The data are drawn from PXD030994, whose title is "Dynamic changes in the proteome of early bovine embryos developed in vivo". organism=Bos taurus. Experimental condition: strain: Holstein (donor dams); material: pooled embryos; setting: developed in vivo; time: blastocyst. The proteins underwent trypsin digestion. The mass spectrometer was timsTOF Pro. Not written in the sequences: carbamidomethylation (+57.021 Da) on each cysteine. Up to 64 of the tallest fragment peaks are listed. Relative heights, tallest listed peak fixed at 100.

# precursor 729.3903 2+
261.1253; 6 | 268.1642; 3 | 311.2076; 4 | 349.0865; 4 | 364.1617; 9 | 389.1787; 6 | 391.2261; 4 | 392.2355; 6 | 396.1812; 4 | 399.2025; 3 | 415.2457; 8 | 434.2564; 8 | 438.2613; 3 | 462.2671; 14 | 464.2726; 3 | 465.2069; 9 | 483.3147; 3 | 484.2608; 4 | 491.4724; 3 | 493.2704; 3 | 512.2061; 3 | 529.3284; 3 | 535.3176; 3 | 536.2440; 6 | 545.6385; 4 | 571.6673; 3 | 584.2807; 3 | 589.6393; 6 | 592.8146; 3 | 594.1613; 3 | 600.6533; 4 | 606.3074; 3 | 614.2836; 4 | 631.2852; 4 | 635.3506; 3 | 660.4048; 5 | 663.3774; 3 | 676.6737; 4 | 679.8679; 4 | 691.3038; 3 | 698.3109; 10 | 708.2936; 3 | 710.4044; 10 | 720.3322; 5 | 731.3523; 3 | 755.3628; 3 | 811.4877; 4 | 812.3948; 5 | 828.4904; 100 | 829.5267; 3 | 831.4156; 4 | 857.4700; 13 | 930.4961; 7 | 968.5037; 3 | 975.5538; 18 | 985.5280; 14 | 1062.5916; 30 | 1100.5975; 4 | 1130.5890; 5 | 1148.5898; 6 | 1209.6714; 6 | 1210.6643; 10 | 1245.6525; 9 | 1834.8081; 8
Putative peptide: TFFSFPAVVAPFK (prob. 99%)
Chemical formula: C75H104N14O16; Neutral mass: 1456.766 Da; Residues the ladder does not order: T1-F2, P6-A7, P11-K13
Peak assignments: 391.2261 (y3) | 462.2671 (y4) | 660.4048 (y6) | 828.4904 (y8) | 975.5538 (y9) | 1062.5916 (y10) | 1209.6714 (y11) | 465.2069 (b4-H2O) | 268.1642 (PAV internal) | 535.3176 (PAVVAP internal)